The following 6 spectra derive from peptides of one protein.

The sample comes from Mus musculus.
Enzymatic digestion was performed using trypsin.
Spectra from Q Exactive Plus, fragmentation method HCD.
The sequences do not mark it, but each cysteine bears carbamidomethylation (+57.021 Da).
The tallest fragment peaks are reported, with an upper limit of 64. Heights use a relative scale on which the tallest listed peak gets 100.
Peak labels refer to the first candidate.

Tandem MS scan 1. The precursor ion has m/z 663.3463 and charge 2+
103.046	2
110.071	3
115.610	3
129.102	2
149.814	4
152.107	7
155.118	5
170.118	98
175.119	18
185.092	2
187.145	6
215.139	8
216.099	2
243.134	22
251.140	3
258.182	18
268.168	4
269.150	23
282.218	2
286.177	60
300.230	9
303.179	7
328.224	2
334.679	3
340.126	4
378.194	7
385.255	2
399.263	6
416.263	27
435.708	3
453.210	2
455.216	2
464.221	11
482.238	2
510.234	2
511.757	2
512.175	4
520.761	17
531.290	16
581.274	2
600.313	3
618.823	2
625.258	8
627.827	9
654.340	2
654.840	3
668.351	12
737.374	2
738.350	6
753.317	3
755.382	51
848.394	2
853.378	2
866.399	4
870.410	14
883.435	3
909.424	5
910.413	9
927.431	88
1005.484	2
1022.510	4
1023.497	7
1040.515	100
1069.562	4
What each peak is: 1040.52: y9, 927.43: y8, 286.18: b2, 755.38: y6, 416.26: y3, 269.15: b2-NH3, 258.18: a2, 175.12: y1, 520.76: y9 2+, 531.29: y4, 870.41: y7, 668.35: y5, 464.22: y8 2+, 300.23: int(K(hib)L-CO), 627.83: y10 2+, 303.18: y2, 378.19: y6 2+, 399.26: b3, 738.35: y6-NH3, 909.42: y8-H2O, 268.17: b2-H2O, 340.13: int(DSH), 1022.51: y9-H2O, 334.68: y5 2+, 435.71: y7 2+, 110.07: H immonium, 328.22: int(K(hib)L), 511.76: y9-H2O 2+, 618.82: y10-H2O 2+, 654.34: parent-H2O 2+, 737.37: y6-H2O, 853.38: y7-NH3, 455.22: y8-H2O 2+, 453.21: int(SHDL)
Rank 1: AK(hib)LGDSHDLQR (90%)

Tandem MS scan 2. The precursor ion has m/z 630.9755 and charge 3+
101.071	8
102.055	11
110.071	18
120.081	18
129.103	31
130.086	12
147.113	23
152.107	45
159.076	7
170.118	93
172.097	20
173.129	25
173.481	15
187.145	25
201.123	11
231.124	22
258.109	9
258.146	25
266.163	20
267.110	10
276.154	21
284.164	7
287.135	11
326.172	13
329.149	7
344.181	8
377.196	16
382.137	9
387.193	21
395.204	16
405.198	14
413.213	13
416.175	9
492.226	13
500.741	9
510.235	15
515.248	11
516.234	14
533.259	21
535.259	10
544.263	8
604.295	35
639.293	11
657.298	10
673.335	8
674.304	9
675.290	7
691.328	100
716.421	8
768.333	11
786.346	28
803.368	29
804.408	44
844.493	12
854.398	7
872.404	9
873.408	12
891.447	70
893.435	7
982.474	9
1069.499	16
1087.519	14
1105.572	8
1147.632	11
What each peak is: 691.33: y6, 891.45: y8, 804.41: y7, 604.30: y5, 129.10: y1-H2O, 786.35: b6, 173.13: int(SL-CO), 258.15: y2-H2O, 147.11: y1, 276.15: y2, 387.19: y3-H2O, 533.26: y4, 266.16: b2, 110.07: H immonium, 120.08: F immonium, 377.20: b3-H2O, 395.20: b3, 1069.50: b8-H2O, 510.24: b4, 516.23: y4-NH3, 405.20: y3, 1087.52: b8, 326.17: int(EK(hib)-H2O), 492.23: b4-H2O, 130.09: y1-NH3, 873.41: y14-NH3 2+, 102.06: E immonium, 201.12: int(SL), 768.33: b6-H2O, 287.14: int(SAQ), 515.25: y4-H2O, 639.29: b5-H2O, 267.11: int(HE), 657.30: b5, 535.26: b8-H2O 2+, 258.11: int(QE), 382.14: int(HED), 982.47: b7-H2O, 674.30: y6-NH3, 416.18: int(SAQE), 500.74: b7 2+, 1105.57: y9, 344.18: int(EK(hib)), 544.26: b8 2+, 101.07: Q immonium, 159.08: int(SA), 329.15: b5 2+
Rank 1: KHEDFEK(hib)SLSAQEEK (90%)

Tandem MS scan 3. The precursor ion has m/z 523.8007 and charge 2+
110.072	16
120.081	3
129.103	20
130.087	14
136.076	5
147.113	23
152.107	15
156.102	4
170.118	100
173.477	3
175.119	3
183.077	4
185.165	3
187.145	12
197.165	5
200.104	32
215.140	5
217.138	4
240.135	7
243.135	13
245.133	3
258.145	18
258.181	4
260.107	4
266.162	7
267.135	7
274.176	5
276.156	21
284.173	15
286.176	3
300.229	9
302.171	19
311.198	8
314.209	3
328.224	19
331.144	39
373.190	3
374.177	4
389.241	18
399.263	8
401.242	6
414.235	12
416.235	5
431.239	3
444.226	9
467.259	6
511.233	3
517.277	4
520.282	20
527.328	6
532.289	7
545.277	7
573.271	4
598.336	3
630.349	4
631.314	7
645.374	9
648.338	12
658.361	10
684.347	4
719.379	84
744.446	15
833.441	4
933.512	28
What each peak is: 719.38: y6, 331.14: int(AQM), 933.51: y7, 147.11: y1, 276.16: y2, 520.28: y4, 129.10: y1-H2O, 328.22: b2, 258.15: y2-H2O, 389.24: y3, 130.09: y1-NH3, 648.34: y5, 414.24: int(K(hib)AQ), 658.36: b5, 300.23: a2, 444.23: int(AQMI), 399.26: b3, 311.20: b2-NH3, 545.28: int(K(hib)AQM), 631.31: y5-NH3, 467.26: y7 2+, 374.18: int(MIE), 373.19: int(QMI)
Rank 1: LK(hib)AQMIEK (90%)

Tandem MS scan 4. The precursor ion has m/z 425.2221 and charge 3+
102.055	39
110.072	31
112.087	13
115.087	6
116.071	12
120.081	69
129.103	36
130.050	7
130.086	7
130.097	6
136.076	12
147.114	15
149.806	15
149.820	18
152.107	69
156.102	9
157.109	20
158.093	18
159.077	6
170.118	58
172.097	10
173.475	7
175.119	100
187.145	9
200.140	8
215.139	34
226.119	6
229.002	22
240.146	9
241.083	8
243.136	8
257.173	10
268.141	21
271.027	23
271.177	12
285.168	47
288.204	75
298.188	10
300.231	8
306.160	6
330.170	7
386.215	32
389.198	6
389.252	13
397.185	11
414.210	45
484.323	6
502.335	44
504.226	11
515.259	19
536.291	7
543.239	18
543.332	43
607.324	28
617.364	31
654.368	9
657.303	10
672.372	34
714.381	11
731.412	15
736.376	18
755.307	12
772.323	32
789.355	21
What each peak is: 175.12: y1, 288.20: y2, 285.17: b2, 414.21: b3, 502.34: y3, 102.06: E immonium, 386.22: a3, 772.32: b6, 617.36: y4, 268.14: b2-NH3, 157.11: y1-H2O, 158.09: y1-NH3, 731.41: y5, 112.09: R-NH3 immonium, 271.18: y2-NH3, 397.19: b3-NH3, 714.38: y5-NH3, 257.17: a2, 657.30: b5, 484.32: y3-H2O
Rank 1: RQEENDK(hib)LR (90%)

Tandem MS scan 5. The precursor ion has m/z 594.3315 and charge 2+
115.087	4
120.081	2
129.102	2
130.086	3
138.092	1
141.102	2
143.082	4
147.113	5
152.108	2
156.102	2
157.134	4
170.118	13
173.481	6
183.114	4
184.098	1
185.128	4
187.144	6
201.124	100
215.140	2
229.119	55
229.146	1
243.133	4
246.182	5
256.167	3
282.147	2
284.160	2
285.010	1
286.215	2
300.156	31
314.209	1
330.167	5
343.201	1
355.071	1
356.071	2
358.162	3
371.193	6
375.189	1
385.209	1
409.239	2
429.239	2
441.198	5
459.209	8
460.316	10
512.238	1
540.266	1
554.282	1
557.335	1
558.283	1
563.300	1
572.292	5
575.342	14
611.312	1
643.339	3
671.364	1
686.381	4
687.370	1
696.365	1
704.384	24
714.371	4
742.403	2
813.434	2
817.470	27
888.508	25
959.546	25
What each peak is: 201.12: a2, 229.12: b2, 300.16: b3, 817.47: y6, 959.55: y8, 888.51: y7, 704.38: y5, 575.34: y4, 460.32: y3, 459.21: int(EDK(hib)), 371.19: b4, 246.18: y2, 441.20: int(EDK(hib)-H2O), 147.11: y1, 572.29: int(LEDK(hib)), 330.17: int(DK(hib)), 157.13: int(LA-CO), 143.08: int(AA), 185.13: int(LA), 686.38: y5-H2O, 243.13: int(LE), 115.09: int(AA-CO), 256.17: int(LAA), 130.09: y1-NH3, 358.16: int(LED), 129.10: y1-H2O, 429.24: int(DK(hib)V), 282.15: b3-H2O, 286.22: int(K(hib)V-CO), 215.14: int(LE-CO), 409.24: y6 2+, 343.20: a4, 314.21: int(K(hib)V), 385.21: int(AALE), 558.28: int(EDK(hib)V), 557.34: y4-H2O
Rank 1: DLAALEDK(hib)VK (90%)

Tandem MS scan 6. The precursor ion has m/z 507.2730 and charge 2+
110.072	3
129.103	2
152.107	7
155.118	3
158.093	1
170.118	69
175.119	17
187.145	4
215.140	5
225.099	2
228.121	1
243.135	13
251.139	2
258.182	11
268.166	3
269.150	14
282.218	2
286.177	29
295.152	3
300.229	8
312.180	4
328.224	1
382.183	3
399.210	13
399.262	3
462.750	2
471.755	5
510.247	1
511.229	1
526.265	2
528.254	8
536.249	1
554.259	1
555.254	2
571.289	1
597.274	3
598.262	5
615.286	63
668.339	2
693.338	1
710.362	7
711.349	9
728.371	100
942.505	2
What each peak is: 728.37: y6, 615.29: y5, 286.18: b2, 175.12: y1, 269.15: b2-NH3, 399.21: y3, 258.18: a2, 711.35: y6-NH3, 528.25: y4, 300.23: int(K(hib)L-CO), 710.36: y6-H2O, 598.26: y5-NH3, 471.76: y7 2+, 312.18: y2, 110.07: H immonium, 399.26: b3, 268.17: b2-H2O, 382.18: y3-NH3, 597.27: y5-H2O, 295.15: y2-NH3, 942.51: y7, 225.10: int(SH), 462.75: y7-H2O 2+, 158.09: y1-NH3, 328.22: int(K(hib)L), 511.23: y4-NH3, 510.25: y4-H2O
Rank 1: AK(hib)LSESHR (90%)

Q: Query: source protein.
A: Spectrin alpha chain, non-erythrocytic 1 (Sptan1, P16546).